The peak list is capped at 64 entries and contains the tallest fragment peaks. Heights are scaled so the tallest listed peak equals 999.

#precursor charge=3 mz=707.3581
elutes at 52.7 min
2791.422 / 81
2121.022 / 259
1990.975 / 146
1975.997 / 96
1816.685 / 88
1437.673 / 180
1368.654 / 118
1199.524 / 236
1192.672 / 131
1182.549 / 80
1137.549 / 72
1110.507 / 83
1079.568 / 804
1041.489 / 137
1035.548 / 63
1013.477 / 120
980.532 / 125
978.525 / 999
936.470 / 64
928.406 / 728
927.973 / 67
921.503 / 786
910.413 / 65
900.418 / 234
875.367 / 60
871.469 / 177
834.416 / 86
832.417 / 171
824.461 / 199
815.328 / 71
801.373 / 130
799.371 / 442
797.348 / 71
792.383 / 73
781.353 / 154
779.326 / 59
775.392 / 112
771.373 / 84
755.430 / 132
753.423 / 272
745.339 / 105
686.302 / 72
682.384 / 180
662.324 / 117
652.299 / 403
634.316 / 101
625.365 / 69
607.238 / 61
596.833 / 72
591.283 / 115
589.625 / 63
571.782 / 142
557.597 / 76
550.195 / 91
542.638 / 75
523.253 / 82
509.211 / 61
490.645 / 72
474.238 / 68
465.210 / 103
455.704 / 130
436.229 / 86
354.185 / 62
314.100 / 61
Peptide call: LHANSEFEITGPAAGHDLLK
Match probability: 98%
Other candidates: nothing close
Modified residues: none
Molecular formula: C94H146N26O30
Calculated monoisotopic mass: 2119.0698 Da
Intensity explained: 62%
Cleavages seen: 12 of 19
Observed mass: 2119.052 Da
Residues whose order the peaks leave open: L1-N4, H16-K20
Peak identities:
y10: 978.525
y11: 1079.568
y9: 921.503
b8: 928.406
b7: 799.371
b6: 652.299
y7: 753.423
a8: 900.418
y8: 824.461
y6: 682.384
b7-H2O: 781.353
b10^2: 571.782
b9: 1041.489
y12: 1192.672
b8-H2O^2: 455.704
b11-H2O^2: 591.283
y16-NH3^2: 834.416
b4: 436.229
a7: 771.373
b5: 523.253
b11-NH3: 1182.549
y12^2: 596.833
y5: 625.365
b8-H2O: 910.413

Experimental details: Proteolysis: trypsin. The spectra were recorded on timsTOF Pro.